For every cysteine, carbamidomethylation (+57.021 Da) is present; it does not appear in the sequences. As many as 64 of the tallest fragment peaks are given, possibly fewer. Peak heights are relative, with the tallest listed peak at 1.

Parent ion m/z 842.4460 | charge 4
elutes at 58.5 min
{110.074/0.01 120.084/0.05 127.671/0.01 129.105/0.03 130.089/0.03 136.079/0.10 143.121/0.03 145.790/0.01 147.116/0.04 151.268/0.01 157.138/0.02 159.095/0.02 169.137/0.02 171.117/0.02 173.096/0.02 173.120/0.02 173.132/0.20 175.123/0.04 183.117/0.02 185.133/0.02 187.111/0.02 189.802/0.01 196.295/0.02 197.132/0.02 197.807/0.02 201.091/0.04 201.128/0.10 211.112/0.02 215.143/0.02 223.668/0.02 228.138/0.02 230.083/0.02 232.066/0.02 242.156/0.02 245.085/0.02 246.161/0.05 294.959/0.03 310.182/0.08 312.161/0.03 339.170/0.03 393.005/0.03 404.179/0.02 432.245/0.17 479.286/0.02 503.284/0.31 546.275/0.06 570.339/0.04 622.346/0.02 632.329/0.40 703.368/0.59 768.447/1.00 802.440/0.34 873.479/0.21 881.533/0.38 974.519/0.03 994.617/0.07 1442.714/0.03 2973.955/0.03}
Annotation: 974.519 = y9
What it could be:
1. PPTVVPGGDLAKVQRAVCMLSNTTAVAEAWAR at M+1 (uncertain, 55%)
2. LSHRPAFMPSEGKLVSDIANAWRGLEQVEK at M+1 (outside chance, 15%)
3. none of these (outside chance, 30%)
Measured neutral mass: 3365.755 Da (M+1 peak)

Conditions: Material from Homo sapiens was analysed. The data were collected using HCD fragmentation.